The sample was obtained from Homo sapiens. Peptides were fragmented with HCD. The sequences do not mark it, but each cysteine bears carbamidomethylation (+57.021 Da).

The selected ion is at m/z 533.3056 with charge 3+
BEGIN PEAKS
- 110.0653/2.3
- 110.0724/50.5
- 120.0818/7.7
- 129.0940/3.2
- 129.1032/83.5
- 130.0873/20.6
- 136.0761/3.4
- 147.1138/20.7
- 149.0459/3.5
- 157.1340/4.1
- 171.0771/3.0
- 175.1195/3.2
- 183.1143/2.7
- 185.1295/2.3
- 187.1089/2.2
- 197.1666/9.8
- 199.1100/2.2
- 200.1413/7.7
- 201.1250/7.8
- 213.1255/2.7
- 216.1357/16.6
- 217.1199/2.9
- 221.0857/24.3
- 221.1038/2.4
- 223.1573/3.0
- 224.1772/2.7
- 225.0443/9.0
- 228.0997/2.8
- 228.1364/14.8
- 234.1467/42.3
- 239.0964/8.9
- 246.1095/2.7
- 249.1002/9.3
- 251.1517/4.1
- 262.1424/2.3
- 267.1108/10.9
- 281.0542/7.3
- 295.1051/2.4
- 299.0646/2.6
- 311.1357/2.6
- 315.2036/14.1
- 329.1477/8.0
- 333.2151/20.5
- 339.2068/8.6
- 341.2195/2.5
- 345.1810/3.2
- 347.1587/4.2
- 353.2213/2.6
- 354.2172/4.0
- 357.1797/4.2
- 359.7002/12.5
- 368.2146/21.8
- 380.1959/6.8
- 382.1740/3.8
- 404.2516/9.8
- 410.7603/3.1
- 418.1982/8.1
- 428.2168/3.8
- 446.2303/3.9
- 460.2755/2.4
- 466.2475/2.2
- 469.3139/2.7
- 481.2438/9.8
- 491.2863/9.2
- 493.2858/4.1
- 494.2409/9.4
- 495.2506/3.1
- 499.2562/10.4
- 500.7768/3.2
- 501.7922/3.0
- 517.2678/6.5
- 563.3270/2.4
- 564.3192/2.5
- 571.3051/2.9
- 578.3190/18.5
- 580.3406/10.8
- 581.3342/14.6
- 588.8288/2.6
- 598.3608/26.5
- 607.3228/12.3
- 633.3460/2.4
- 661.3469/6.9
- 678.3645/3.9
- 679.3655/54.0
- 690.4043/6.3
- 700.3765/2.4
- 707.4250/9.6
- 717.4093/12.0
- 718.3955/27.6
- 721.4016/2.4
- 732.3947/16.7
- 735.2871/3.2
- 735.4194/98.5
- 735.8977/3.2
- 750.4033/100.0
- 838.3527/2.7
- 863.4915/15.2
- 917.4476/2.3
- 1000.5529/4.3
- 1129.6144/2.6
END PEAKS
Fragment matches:
y1 +K	147.1138
y2 +S	234.1467
y3 +V	333.2151
y4 +A	404.2516
y5 +S	491.2863
y6 +S	578.3190
y7 +T	679.3655
y8 +A	750.4033
y9 +I	863.4915
y10 +H	1000.5529
y10 2+	500.7768
b4	469.3139
b5 +E	598.3608
b6 +H	735.4194
b6 2+	368.2146
b8 2+ +IA	460.2755
b12 2+	633.3460
y1-H2O	129.1032
y1-NH3	130.0873
y2-H2O	216.1357
y2-NH3	217.1199
y3-H2O	315.2036
y8-H2O	732.3947
b2-H2O	224.1772
b3-NH3	339.2068
b5-NH3	581.3342
b6-H2O	717.4093
b6-NH3	718.3955
b6-NH3 2+	359.7002
b9-H2O 2+	501.7922
b11-H2O 2+	588.8288
a6	707.4250
internal IA-CO	157.1340
internal IA	185.1295
internal VS	187.1089
internal LN-CO	200.1413
internal HI-CO	223.1573
internal SSA-H2O	228.0997
internal LN	228.1364
internal SSA	246.1095
internal EH-H2O	249.1002
internal HI	251.1517
internal EH	267.1108
internal LNL	341.2195
internal SSAV	345.1810
internal ATSS	347.1587
internal NLE	357.1797
internal LEH	380.1959
internal NLEH	494.2409
H immonium	110.0724
Potential peptides: {"KLNLEHIATSSAVSK": 0.99}
Molecular formula: C69H120N20O23
Theoretical neutral mass: 1596.8835 Da
Mass error: +7.2 ppm
Organism: Homo sapiens